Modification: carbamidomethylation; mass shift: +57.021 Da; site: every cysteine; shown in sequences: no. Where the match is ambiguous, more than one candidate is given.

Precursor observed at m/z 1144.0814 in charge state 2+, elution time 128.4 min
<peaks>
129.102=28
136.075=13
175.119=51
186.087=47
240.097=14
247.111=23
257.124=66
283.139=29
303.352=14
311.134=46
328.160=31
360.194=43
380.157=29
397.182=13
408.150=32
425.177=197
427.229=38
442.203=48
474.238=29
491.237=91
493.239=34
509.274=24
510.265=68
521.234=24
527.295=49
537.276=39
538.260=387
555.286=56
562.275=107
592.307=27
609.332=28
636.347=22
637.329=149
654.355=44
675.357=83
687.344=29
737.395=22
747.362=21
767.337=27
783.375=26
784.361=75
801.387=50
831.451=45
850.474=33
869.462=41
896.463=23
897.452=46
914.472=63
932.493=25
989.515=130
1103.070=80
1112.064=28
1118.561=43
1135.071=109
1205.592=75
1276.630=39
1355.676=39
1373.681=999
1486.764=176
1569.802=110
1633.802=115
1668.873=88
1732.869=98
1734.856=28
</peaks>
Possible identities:
- QGAANIVM(+15.99)LPASDGTGIIAGGAMR (0.99)
PTMs: oxidation on M8
Formula: C95H163N29O32S2
Matched intensity: 82%
Bond coverage: 15 of 23
Neutral mass: 2286.148 Da
Marked peaks:
mz,ion
175.12,y1
186.09,b2
240.10,b3-NH3
247.11,internal VM(+15.99)
257.12,b3
311.13,b4-NH3
328.16,b4
360.19,internal IVM(+15.99)
425.18,b5-NH3
442.20,b5
474.24,internal NIVM(+15.99)
491.24,y5
527.30,a6
537.28,b6-H2O
538.26,b6-NH3
555.29,b6
562.28,y6
636.35,b7-H2O
637.33,b7-NH3
654.36,b7
675.36,y7
687.34,y15^2
737.40,b8-CH4SO
783.38,b8-H2O
784.36,b8-NH3
801.39,b8
850.47,b9-CH4SO
896.46,b9-H2O
897.45,b9-NH3
914.47,b9
1118.56,y12
1135.07,prec-H2O^2
1205.59,y13
1276.63,y14
1355.68,y15-H2O
1373.68,y15
1486.76,y16
1569.80,y17-CH4SO
1633.80,y17
1668.87,y18-CH4SO
1732.87,y18

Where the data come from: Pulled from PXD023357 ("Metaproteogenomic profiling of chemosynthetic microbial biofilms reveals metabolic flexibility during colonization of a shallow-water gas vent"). Recorded for this sample: organism: microbial mat metagenome (Epsilon- and Gammaproteobacteria); material: filamentous microbial biofilm; setting: shallow-water marine gas vent, about 3 m depth; extract: total protein, Laemmli buffer and urea, in-gel trypsin digest; method: label-free nanoLC-MS/MS, C18, Q Exactive HF, data-dependent acquisition. Protease: trypsin.